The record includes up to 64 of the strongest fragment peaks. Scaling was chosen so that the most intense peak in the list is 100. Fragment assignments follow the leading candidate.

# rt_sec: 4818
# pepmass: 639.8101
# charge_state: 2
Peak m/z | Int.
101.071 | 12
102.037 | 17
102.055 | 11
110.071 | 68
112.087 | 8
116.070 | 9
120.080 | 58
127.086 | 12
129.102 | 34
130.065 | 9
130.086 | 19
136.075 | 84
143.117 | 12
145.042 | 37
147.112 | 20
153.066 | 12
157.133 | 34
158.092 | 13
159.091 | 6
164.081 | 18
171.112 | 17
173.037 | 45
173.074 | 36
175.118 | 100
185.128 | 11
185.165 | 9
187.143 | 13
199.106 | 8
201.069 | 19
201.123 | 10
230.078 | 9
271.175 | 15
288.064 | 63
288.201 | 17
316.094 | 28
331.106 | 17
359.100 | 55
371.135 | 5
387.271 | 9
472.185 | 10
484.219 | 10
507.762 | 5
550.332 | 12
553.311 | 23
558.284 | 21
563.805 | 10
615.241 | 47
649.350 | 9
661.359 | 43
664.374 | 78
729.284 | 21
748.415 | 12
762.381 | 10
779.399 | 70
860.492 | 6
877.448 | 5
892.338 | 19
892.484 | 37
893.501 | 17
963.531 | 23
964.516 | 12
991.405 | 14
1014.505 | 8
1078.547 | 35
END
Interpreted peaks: none
Possible sequences: unassigned

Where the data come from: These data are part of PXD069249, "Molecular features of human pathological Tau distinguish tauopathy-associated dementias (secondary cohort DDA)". Sample organism: Homo sapiens. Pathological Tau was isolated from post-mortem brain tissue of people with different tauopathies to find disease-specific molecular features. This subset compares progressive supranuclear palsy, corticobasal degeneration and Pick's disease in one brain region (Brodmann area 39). Experimental condition: material: brain tissue, Brodmann area 39; extract: sarkosyl-insoluble fraction; clinical group: corticobasal degeneration. The proteins underwent trypsin digestion. Instrument: Q Exactive HF, HCD.